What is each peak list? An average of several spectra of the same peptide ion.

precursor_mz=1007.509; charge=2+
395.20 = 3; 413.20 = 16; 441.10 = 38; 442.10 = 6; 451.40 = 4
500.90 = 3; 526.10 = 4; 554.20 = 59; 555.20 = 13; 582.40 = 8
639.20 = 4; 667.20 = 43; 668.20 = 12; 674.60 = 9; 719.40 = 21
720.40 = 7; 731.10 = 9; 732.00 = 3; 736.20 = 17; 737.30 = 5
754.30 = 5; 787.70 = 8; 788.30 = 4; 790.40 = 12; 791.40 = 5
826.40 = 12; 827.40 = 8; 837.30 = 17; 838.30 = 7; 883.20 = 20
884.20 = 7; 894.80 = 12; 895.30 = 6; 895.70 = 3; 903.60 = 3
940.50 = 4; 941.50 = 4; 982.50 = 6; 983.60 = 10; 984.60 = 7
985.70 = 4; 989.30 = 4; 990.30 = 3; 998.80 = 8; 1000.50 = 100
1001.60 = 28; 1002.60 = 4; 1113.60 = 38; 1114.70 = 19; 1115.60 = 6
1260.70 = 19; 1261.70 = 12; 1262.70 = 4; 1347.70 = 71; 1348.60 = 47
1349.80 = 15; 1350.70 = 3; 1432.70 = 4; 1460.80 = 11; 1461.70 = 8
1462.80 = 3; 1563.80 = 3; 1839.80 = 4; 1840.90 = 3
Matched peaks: 582.40 is y4, 719.40 is y5 +H, 790.40 is y6 +A, 903.60 is y7 +L, 1000.50 is y8 +P, 500.90 is y8²⁺, 1113.60 is y9 +L, 1260.70 is y10 +F, 1347.70 is y11 +S, 674.60 is y11²⁺, 1460.80 is y12 +I, 731.10 is y12²⁺, 837.30 is y14²⁺ +VL, 894.80 is y15²⁺ +D, 441.10 is b4, 554.20 is b5 +L, 667.20 is b6 +I, 754.30 is b7 +S, 1432.70 is b13, 1563.80 is b14 +M, 1839.80 is b16 +FE, 982.50 is y8-H2O, 413.20 is a4, 998.80 is p-H2O²⁺, 442.10 is b4 iso1, 555.20 is b5 iso1, 668.20 is b6 iso1, 720.40 is y5 iso1, 791.40 is y6 iso1, 1001.60 is y8 iso1, 1114.70 is y9 iso1, 1261.70 is y10 iso1, 1348.60 is y11 iso1, 1461.70 is y12 iso1, 1840.90 is b16 iso1
Possible sequences:
- Q[Gln->pyro-Glu]DDVLISFLPLAHMFER (0.99)
Intensity explained: 78%

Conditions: Sample species: Rattus norvegicus. The experiment used CID for fragmentation. MS2 resolution: low (0.5 m/z tolerance).